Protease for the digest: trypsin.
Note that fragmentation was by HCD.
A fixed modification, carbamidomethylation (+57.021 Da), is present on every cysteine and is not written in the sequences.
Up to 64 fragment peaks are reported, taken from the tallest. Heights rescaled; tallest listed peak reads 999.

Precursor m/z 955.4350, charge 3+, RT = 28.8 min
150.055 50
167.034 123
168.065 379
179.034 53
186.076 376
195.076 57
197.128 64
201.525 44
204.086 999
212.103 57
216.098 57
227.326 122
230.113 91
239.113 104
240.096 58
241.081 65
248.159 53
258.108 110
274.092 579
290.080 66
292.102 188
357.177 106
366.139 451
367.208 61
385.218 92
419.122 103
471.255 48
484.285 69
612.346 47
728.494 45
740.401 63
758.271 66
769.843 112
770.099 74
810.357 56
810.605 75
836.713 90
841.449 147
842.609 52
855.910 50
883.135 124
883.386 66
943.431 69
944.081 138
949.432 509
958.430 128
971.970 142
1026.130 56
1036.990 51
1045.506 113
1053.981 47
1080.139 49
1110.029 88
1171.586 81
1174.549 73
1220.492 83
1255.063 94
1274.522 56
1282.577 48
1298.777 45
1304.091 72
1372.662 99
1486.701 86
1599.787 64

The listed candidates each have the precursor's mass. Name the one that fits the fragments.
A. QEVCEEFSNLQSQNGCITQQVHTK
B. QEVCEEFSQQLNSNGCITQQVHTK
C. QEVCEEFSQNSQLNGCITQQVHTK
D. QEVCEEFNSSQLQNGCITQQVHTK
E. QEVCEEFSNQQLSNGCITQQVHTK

B (QEVCEEFSQQLNSNGCITQQVHTK). The b and y ions that match come to 14 for A, 17 for B, 14 for C, 14 for D and 15 for E.

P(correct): 99%
Peak labels:
230.113: a2
240.096: b2-H2O
241.081: b2-NH3
248.159: y2
258.108: b2
357.177: b3
367.208: y3-H2O
385.218: y3
419.122: internal CEE
471.255: internal ITQQ
484.285: y4
612.346: y5
740.401: y6
758.271: b6-NH3
836.713: y21+++
841.449: y7
855.910: y15-NH3++
949.432: precursor-H2O+++
971.970: y17++
1036.990: y18-NH3++
1045.506: y18++
1110.029: y19++
1171.586: y10
1174.549: y20++
1304.091: y22++
1372.662: y12
1486.701: y13
1599.787: y14